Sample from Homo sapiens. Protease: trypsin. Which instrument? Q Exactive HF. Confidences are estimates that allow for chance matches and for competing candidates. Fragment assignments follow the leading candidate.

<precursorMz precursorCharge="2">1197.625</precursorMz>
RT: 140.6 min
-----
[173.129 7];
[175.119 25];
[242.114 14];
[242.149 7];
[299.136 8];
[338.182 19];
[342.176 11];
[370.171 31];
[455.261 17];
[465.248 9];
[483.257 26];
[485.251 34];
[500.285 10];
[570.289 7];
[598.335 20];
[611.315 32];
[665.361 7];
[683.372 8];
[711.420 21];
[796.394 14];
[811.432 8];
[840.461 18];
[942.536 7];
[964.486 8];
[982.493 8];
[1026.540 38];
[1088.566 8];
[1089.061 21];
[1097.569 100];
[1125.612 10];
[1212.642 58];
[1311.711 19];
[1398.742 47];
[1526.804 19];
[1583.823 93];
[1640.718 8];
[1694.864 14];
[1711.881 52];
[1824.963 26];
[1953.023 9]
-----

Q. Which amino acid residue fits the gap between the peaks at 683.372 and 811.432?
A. They sit 128.060 apart, and that matches glutamine (Q) (residue mass 128.059).

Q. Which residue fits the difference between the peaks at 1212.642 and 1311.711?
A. A difference of 99.069 is observed; it matches valine (V), residue mass 99.068.

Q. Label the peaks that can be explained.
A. 175.119 (y1) | 338.182 (y2) | 485.251 (y3) | 598.335 (y4) | 711.420 (y5) | 840.461 (y6) | 1026.540 (y7) | 1125.612 (y8) | 1212.642 (y9) | 1311.711 (y10) | 1398.742 (y11) | 1526.804 (y12) | 1583.823 (y13) | 1711.881 (y14) | 1824.963 (y15) | 1953.023 (y17) | 1097.569 (y20 2+) | 570.289 (b7) | 683.372 (b8) | 811.432 (b9) | 1694.864 (y14-NH3) | 1088.566 (y20-H2O 2+) | 1089.061 (y20-NH3 2+) | 665.361 (b8-H2O) | 173.129 (a2) | 242.114 (internal-PGS) | 242.149 (internal-LQ) | 299.136 (internal-PGSG) | 370.171 (internal-PGSGA) | 483.257 (internal-PGSGAL)

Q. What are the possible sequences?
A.
  VTPGSGALQGQSVSVWELLFYR 0.99

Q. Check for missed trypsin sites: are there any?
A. No missed sites.

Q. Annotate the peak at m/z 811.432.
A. The m/z 811.432 peak is b9, meaning the first 9 residues (VTPGSGALQ), charge 1+.

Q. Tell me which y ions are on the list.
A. y1, y2, y3, y4, y5, y6, y7, y8, y9, y10, y11, y12, y13, y14, y15, y17 and y20.

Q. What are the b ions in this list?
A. b7, b8 and b9.